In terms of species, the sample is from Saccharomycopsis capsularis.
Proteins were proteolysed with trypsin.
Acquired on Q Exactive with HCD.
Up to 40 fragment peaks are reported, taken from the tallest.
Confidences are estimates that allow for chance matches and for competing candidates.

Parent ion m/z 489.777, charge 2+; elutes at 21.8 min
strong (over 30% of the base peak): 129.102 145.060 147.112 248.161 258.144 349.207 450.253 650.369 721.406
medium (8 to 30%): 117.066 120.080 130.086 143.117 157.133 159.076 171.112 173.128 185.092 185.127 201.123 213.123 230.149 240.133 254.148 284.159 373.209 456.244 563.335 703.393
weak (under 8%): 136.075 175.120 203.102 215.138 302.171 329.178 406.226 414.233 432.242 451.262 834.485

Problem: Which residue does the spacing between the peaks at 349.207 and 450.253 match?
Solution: Here the gap is 101.046, a match for threonine (T) with its residue mass of 101.048.

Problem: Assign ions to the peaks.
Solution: y1 (147.112), y2 (248.161), y3 (349.207), y4 (450.253), y5 (563.335), y6 (650.369), y7 (721.406), y8 (834.485), b2 (145.060), b3 (258.144), b4 (329.178), y1-H2O (129.102), y1-NH3 (130.086), y4-H2O (432.242), y7-H2O (703.393), b3-H2O (240.133), a2 (117.066), a3 (230.149), int. GL-CO (143.117), int. LA-CO (157.133), int. AS (159.076), int. GL (171.112), int. SI-CO (173.128), int. TT-H2O (185.092), int. LA (185.127), int. SI (201.123), int. TT (203.102), int. IT (215.138), int. SIT-H2O (284.159), int. SIT (302.171), int. ASIT (373.209)

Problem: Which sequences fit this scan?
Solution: SGLASITTTK (0.99)

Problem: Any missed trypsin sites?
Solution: There are none.

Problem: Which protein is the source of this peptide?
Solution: Phospho-2-dehydro-3-deoxyheptonate aldolase (DASC09_006180, A0AAV5QEW4, Saccharomycopsis crataegensis), residues 222 to 231.

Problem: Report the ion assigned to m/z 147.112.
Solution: Peak at m/z 147.112, assigned y1: the last residue (K), charge 1+.